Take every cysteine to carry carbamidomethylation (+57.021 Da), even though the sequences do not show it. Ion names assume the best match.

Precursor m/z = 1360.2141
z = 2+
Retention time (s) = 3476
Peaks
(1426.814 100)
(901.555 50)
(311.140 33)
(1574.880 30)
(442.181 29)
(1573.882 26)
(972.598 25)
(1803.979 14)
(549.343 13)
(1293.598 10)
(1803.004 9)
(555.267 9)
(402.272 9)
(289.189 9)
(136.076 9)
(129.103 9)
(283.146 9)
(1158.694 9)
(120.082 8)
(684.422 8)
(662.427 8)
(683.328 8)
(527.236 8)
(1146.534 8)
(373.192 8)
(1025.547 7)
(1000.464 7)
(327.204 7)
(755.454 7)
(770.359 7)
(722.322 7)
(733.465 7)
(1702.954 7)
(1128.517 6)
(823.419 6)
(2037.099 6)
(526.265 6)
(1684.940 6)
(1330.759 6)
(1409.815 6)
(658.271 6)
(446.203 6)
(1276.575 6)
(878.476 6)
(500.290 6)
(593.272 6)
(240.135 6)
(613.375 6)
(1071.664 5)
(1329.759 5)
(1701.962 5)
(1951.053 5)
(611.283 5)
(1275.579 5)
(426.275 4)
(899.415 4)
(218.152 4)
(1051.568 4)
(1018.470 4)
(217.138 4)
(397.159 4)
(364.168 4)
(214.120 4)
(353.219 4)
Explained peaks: y2 +AK at 218.152 | y3 +A at 289.189 | y4 +L at 402.272 | y5 +F at 549.343 | y6 +L at 662.427 | y7 +A at 733.465 | y9 +PA at 901.555 | y10 +A at 972.598 | y11 +V at 1071.664 | y12 +S at 1158.694 | y14 +GN at 1329.759 | y15 +P at 1426.814 | y16 +F at 1573.882 | y18 +TQ at 1803.004 | y20 +SF at 2037.099 | b2 +FY at 311.140 | b3 +M at 442.181 | b4 +I at 555.267 | b5 +Q at 683.328 | b6 +S at 770.359 | b8 +FT at 1018.470 | b9 +Q at 1146.534 | b10 +F at 1293.598 | y1-H2O at 129.103 | b7-H2O at 899.415 | b8-H2O at 1000.464 | b9-H2O at 1128.517 | b10-NH3 at 1276.575 | a2 at 283.146 | int APA at 240.135 | int PAAL at 353.219 | int MIQ at 373.192 | int PAALF at 500.290 | int PGNSVA at 526.265 | int PAALFL at 613.375 | F immonium at 120.082 | Y immonium at 136.076 | y14 M+1 at 1330.759 | y16 M+1 at 1574.880
Top candidate: FYMIQSFTQFPGNSVAPAALFLAAK
Confidence in the match: high
Modifications: none | Formula: C130H191N29O33S | Theoretical neutral mass: 2718.3880 Da | Bond coverage: 20 of 24 | From protein: Cyclin-T1 (CCNT1, O60563) | Measured neutral mass: 2718.414 Da

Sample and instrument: Sample: Homo sapiens. Proteins were cut into peptides with trypsin. How were the ions fragmented? By HCD.